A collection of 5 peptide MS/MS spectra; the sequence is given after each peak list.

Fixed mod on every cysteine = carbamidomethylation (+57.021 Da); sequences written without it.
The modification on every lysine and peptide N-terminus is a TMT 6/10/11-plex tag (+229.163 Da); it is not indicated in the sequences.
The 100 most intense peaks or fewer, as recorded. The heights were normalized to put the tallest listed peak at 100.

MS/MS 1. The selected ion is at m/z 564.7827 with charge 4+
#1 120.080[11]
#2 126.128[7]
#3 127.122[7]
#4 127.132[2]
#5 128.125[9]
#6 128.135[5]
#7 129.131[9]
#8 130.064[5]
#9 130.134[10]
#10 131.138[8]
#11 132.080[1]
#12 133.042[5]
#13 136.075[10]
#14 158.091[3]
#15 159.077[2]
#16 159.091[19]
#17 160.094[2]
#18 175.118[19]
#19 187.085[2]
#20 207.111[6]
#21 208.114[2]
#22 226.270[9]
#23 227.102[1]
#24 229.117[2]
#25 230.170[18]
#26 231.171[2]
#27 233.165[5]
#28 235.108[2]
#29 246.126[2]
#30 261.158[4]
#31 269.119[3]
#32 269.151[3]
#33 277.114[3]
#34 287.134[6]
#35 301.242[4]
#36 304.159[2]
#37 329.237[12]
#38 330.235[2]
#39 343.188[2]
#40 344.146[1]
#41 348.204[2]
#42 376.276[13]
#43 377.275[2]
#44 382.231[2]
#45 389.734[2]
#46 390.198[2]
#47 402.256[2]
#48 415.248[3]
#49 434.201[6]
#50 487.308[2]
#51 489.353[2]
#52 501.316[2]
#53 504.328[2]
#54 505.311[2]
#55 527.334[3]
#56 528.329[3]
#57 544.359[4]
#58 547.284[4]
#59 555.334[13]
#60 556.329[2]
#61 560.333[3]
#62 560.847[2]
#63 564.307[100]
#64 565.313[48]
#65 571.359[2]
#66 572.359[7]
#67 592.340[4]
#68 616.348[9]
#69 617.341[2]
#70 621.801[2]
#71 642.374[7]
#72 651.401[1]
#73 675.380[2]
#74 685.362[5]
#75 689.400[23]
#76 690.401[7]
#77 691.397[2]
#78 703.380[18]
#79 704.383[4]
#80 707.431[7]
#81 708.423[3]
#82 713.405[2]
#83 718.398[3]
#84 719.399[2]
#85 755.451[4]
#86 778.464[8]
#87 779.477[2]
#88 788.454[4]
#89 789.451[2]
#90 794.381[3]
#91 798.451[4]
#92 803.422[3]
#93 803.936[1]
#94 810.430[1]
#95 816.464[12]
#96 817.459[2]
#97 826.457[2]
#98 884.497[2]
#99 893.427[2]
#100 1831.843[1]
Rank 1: VPEWCLDDWHPSEK
Assignment confidence: 0.99
Matched peaks:
* 376.276 = y1
* 505.311 = y2
* 592.340 = y3
* 689.400 = y4
* 826.457 = y5
* 621.801 = y8 2+
* 329.237 = b1
* 555.334 = b3
* 487.308 = y2-H2O
* 301.242 = a1
* 527.334 = a3
* 344.146 = internal LDD
* 133.042 = Imm-C(cam)
* 159.091 = Imm-W
* 230.170 = cleaved tag
* 126.128 = reporter
* 127.122 = reporter
* 127.132 = reporter
* 128.125 = reporter
* 128.135 = reporter
* 129.131 = reporter
* 130.134 = reporter
* 131.138 = reporter
* 160.094 = Imm-W 13C
* 231.171 = cleaved tag 13C
* 690.401 = y4 13C

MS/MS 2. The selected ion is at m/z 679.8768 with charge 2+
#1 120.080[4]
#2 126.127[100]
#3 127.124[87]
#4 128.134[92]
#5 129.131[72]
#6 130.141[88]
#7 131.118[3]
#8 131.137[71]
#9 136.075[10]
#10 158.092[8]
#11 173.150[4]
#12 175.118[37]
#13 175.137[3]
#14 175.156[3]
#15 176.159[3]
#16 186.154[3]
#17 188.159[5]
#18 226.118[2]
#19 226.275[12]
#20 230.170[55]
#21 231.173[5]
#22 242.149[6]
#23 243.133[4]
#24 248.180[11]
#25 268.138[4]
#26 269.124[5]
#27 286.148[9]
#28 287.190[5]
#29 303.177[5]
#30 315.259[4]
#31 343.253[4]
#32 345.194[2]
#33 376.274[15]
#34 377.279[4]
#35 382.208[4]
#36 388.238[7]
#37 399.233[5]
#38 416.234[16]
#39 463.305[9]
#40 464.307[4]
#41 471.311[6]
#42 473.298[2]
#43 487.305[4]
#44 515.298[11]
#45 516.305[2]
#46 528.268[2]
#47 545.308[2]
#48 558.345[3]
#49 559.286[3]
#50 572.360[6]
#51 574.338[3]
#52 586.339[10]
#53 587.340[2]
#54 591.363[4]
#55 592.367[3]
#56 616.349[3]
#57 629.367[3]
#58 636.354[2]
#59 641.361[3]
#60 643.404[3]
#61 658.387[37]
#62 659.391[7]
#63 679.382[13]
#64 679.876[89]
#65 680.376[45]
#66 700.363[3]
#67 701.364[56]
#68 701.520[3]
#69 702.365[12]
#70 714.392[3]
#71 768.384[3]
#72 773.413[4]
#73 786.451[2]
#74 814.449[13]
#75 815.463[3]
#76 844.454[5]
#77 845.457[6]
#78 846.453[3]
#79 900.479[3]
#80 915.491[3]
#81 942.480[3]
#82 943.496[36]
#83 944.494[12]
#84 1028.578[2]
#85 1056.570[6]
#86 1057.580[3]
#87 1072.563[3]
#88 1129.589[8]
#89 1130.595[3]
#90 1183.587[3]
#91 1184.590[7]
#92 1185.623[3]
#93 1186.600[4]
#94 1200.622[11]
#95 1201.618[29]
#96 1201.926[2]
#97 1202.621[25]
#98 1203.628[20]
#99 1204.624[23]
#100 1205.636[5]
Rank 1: GEVADLELQR
Assignment confidence: 0.99
Matched peaks:
* 175.118 = y1
* 303.177 = y2
* 545.308 = y4
* 658.387 = y5
* 773.413 = y6
* 844.454 = y7
* 1072.563 = y9
* 287.190 = b1
* 416.234 = b2
* 515.298 = b3
* 586.339 = b4
* 701.364 = b5
* 814.449 = b6
* 943.496 = b7
* 1056.570 = b8
* 158.092 = y1-NH3
* 286.148 = y2-NH3
* 399.233 = y3-NH3
* 641.361 = y5-NH3
* 388.238 = a2
* 487.305 = a3
* 558.345 = a4
* 786.451 = a6
* 915.491 = a7
* 1028.578 = a8
* 679.876 = precursor 2+
* 242.149 = internal LQ
* 243.133 = internal LE
* 230.170 = cleaved tag
* 126.127 = reporter
* 127.124 = reporter
* 128.134 = reporter
* 129.131 = reporter
* 130.141 = reporter
* 131.137 = reporter
* 231.173 = cleaved tag 13C
* 516.305 = b3 13C
* 587.340 = b4 13C
* 659.391 = y5 13C
* 680.376 = precursor 2+ 13C
* 702.365 = b5 13C
* 944.494 = b7 13C
* 1057.580 = b8 13C

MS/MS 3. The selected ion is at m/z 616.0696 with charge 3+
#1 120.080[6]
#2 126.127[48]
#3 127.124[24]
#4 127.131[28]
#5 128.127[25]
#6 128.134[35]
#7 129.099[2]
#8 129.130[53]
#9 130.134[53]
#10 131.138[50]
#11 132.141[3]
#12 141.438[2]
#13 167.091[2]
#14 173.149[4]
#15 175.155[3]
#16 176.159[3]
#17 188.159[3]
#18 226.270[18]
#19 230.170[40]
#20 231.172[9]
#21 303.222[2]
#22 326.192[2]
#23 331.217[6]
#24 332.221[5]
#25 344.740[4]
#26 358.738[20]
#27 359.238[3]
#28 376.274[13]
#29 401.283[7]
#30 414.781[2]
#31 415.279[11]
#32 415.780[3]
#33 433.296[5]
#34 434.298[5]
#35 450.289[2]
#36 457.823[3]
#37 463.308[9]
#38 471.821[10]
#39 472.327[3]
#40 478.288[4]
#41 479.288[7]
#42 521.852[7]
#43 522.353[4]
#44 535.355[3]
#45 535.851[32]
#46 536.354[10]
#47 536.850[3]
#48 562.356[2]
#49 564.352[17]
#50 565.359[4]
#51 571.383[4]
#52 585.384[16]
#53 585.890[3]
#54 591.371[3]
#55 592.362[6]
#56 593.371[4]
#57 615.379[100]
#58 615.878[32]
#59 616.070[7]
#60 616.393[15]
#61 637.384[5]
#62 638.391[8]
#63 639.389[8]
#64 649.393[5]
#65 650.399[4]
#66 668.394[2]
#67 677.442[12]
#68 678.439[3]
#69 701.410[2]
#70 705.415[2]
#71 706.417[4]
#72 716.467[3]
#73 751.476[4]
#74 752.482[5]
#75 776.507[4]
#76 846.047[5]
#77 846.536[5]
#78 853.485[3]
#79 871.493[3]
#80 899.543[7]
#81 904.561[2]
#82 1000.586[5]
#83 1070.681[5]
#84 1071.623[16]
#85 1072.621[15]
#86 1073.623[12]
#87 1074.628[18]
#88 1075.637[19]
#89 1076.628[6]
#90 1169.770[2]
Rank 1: KEILQVITSK
Assignment confidence: 0.99
Matched peaks:
* 376.274 = y1
* 463.308 = y2
* 564.352 = y3
* 677.442 = y4
* 776.507 = y5
* 904.561 = y6
* 716.467 = b2
* 358.738 = b2 2+
* 415.279 = b3 2+
* 471.821 = b4 2+
* 1070.681 = b5
* 535.851 = b5 2+
* 1169.770 = b6
* 585.384 = b6 2+
* 616.070 = precursor 3+
* 230.170 = cleaved tag
* 126.127 = reporter
* 127.124 = reporter
* 127.131 = reporter
* 128.127 = reporter
* 128.134 = reporter
* 129.130 = reporter
* 130.134 = reporter
* 131.138 = reporter
* 132.141 = reporter 13C
* 231.172 = cleaved tag 13C
* 359.238 = b2 2+ 13C
* 415.780 = b3 2+ 13C
* 472.327 = b4 2+ 13C
* 536.354 = b5 2+ 13C
* 565.359 = y3 13C
* 585.890 = b6 2+ 13C

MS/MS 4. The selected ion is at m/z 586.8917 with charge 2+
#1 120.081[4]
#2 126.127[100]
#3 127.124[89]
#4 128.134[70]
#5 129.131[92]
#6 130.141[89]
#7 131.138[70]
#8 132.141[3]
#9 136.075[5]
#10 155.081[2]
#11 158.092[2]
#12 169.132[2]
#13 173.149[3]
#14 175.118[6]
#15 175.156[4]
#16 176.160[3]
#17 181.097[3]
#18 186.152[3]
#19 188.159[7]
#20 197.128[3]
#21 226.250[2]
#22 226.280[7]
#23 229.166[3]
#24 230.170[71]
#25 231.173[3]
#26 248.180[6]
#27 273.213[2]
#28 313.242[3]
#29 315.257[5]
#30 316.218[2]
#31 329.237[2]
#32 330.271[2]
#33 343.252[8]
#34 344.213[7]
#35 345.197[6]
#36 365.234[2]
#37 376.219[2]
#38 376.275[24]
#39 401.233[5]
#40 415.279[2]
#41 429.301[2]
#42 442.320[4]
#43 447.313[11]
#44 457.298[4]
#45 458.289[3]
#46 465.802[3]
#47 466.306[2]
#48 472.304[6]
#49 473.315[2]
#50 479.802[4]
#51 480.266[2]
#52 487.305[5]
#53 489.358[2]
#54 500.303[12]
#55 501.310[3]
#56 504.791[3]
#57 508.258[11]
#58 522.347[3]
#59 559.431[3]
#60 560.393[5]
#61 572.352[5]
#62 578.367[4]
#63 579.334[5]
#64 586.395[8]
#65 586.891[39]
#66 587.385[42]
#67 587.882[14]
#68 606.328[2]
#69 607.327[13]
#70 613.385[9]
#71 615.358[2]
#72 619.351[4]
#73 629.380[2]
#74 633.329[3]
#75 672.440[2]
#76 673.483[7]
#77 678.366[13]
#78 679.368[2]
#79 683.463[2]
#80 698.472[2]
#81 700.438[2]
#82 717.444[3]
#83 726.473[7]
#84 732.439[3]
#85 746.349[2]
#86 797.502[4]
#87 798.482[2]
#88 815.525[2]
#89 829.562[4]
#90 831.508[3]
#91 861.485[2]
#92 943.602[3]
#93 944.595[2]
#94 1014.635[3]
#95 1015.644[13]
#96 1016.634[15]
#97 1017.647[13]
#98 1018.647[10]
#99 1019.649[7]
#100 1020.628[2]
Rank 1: NGVLLAK
Assignment confidence: 0.98
Matched peaks:
* 376.275 = y1
* 447.313 = y2
* 560.393 = y3
* 673.483 = y4
* 829.562 = y6
* 344.213 = b1
* 401.233 = b2
* 500.303 = b3
* 613.385 = b4
* 726.473 = b5
* 797.502 = b6
* 429.301 = y2-H2O
* 316.218 = a1
* 472.304 = a3
* 698.472 = a5
* 578.367 = precursor-NH3 2+
* 586.891 = precursor 2+
* 230.170 = cleaved tag
* 126.127 = reporter
* 127.124 = reporter
* 128.134 = reporter
* 129.131 = reporter
* 130.141 = reporter
* 131.138 = reporter
* 132.141 = reporter 13C
* 231.173 = cleaved tag 13C
* 501.310 = b3 13C

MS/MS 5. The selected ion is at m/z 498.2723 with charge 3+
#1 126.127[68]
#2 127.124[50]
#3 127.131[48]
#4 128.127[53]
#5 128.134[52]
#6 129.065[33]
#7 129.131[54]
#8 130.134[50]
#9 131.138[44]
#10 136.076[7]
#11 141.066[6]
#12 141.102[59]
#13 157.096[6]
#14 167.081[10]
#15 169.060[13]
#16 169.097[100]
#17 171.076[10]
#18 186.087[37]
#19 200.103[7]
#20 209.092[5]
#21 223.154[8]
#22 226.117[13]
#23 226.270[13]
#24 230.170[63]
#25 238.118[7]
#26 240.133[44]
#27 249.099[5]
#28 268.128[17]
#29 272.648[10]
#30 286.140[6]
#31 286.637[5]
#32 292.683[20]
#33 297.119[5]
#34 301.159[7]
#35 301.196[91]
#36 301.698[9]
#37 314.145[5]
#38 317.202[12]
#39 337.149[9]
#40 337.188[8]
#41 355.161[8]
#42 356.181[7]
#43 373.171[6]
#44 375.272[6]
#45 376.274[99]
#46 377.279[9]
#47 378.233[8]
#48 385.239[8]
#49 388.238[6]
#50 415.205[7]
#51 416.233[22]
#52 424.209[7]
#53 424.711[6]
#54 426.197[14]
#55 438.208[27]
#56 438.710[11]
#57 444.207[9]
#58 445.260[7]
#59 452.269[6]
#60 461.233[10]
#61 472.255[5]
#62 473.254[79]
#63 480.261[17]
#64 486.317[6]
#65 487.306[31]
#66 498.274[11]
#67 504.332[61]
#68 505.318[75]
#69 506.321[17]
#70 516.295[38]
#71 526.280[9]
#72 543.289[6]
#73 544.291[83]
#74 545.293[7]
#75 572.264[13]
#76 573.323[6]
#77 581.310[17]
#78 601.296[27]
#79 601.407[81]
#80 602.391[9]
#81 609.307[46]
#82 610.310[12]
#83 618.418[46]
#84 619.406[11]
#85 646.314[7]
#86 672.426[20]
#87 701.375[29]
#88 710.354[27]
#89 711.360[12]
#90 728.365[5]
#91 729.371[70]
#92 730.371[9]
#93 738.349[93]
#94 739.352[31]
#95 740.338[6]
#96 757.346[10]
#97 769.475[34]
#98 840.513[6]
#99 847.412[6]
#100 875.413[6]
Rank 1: SYEEHLEK
Assignment confidence: 0.99
Matched peaks:
* 376.274 = y1
* 505.318 = y2
* 378.233 = y4 2+
* 317.202 = b1
* 480.261 = b2
* 609.307 = b3
* 738.349 = b4
* 875.413 = b5
* 438.208 = b5 2+
* 487.306 = y2-H2O
* 452.269 = a2
* 581.310 = a3
* 710.354 = a4
* 847.412 = a5
* 498.274 = precursor 3+
* 136.076 = Imm-Y
* 230.170 = cleaved tag
* 126.127 = reporter
* 127.124 = reporter
* 127.131 = reporter
* 128.127 = reporter
* 128.134 = reporter
* 129.131 = reporter
* 130.134 = reporter
* 131.138 = reporter
* 377.279 = y1 13C
* 438.710 = b5 2+ 13C
* 506.321 = y2 13C
* 610.310 = b3 13C
* 711.360 = a4 13C
* 739.352 = b4 13C

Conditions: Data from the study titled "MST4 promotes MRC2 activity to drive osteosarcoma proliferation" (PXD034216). The sample under study is from Homo sapiens. Experimental condition: strain: SaOS-2; material: osteosarcoma cells; tmt mix: MST4 overexpression and empty vector control, three replicates each. The protease used was trypsin. Peptides were fragmented with HCD and the spectra were recorded on Orbitrap Fusion.